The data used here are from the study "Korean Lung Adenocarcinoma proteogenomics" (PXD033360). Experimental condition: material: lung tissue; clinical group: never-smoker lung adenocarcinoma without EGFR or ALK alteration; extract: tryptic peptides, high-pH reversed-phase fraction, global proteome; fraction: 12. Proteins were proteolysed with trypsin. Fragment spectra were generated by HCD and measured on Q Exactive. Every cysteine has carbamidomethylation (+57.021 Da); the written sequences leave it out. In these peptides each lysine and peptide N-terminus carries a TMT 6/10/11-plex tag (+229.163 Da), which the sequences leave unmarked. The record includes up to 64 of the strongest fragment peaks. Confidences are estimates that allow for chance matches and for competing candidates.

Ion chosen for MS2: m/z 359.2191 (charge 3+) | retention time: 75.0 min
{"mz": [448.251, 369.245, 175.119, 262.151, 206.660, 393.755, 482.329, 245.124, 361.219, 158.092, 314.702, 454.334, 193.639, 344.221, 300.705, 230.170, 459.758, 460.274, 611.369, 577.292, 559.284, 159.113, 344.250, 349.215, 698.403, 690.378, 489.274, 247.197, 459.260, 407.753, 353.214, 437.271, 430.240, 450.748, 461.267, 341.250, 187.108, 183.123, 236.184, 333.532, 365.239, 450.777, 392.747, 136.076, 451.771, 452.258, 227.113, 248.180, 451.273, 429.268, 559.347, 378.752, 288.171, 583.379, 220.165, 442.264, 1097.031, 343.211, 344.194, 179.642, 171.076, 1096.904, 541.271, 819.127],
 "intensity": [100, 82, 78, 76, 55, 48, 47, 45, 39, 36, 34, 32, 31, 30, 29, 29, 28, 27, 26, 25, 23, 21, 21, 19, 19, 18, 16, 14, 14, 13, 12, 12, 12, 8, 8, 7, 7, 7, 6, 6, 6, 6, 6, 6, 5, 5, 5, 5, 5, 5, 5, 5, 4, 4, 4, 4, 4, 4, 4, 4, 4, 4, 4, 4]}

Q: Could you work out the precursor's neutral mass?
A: 1074.635 Da, which is the difference m/z − 1.00728 multiplied by 3.

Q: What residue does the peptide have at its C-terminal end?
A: R, that is, arginine.

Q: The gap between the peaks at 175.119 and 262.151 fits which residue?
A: Delta = 87.032; match: serine (S) (residue mass 87.032).

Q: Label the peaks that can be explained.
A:
m/z 175.119: y1 +R
m/z 262.151: y2 +S
m/z 361.219: y3 +V
m/z 448.251: y4 +S
m/z 577.292: y5 +E
m/z 690.378: y6 +L
m/z 193.639: b1^2 +R
m/z 314.702: b3^2 +LE
m/z 407.753: b5^2 +SV
m/z 451.273: b6^2 +S
m/z 158.092: y1-NH3
m/z 245.124: y2-NH3
m/z 343.211: y3-H2O
m/z 344.194: y3-NH3
m/z 430.240: y4-H2O
m/z 559.284: y5-H2O
m/z 482.329: b2-NH3
m/z 611.369: b3-NH3
m/z 698.403: b4-NH3
m/z 349.215: b4-H2O^2
m/z 442.264: b6-H2O^2
m/z 353.214: parent-H2O^3
m/z 159.113: internal SV-CO
m/z 187.108: internal SV
m/z 230.170: whole tag
m/z 451.771: b6^2 13C

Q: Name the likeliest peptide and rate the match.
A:
  RLESVSR (almost certain)

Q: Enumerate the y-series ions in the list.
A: y1, y2, y3, y4, y5 and y6.

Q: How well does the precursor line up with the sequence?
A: The calculated m/z equals 359.2189; accordingly, the error equals +0.6 ppm.

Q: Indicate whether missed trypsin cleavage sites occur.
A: Yes, 1; the enzyme did not cut after R1.

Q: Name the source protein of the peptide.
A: ATP-binding cassette sub-family C member 3 (ABCC3, O15438), residues 1138 to 1144 (shared; other genes: 1).